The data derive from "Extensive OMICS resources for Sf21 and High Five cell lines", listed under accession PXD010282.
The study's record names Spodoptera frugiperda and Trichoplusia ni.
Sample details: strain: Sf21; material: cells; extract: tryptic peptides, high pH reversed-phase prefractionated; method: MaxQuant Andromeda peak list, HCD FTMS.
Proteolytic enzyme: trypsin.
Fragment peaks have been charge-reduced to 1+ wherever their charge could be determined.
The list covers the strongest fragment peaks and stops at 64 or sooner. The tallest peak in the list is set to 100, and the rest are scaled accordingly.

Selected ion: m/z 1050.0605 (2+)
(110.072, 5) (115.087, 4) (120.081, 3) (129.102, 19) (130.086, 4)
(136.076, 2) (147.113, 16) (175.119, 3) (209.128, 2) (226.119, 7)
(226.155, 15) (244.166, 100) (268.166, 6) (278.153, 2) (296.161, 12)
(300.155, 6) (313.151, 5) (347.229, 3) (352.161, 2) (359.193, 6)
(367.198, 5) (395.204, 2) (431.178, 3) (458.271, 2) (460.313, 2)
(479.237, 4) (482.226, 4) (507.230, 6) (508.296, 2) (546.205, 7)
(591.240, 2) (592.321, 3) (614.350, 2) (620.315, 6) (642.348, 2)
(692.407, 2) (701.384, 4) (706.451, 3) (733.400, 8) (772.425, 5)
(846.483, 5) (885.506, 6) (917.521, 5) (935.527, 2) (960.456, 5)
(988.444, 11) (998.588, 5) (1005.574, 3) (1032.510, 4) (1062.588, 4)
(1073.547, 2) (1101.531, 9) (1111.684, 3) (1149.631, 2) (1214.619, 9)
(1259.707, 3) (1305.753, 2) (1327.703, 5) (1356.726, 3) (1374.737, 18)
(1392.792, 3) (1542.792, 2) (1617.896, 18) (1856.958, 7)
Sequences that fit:
1. [-17.0265]-QAIADPQSGHLILASGVVDPK, 99%
Chemical formula: C93H151N25O30; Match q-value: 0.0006; Observed mass: 2098.106 Da; Order taken from the database: Q1-I3, P6-Q7, G9-H10
Peak identities:
- 147.11: y1 +K
- 244.17: y2 +P
- 359.19: y3 +D
- 614.35: y6 +GVV
- 701.38: y7 +S
- 772.43: y8 +A
- 885.51: y9 +L
- 998.59: y10 +I
- 1305.75: y13 +GHL
- 1392.79: y14 +S
- 1617.90: y16 +PQ
- 296.16: b3 +[-17.0265]-QAI
- 367.20: b4 +A
- 482.23: b5 +D
- 988.44: b10
- 1101.53: b11 +L
- 1214.62: b12 +I
- 1327.70: b13 +L
- 1542.79: b16 +ASG
- 129.10: y1-H2O
- 130.09: y1-NH3
- 226.16: y2-H2O
- 278.15: b3-H2O
- 268.17: a3
- 960.46: a10
- 1073.55: a11
- 226.12: int(PQ)
- 300.16: int(IAD)
- 313.15: int(PQS)
- 395.20: int(SGHL)
- 507.23: int(PQSGH)
- 620.32: int(PQSGHL)
- 110.07: Imm-H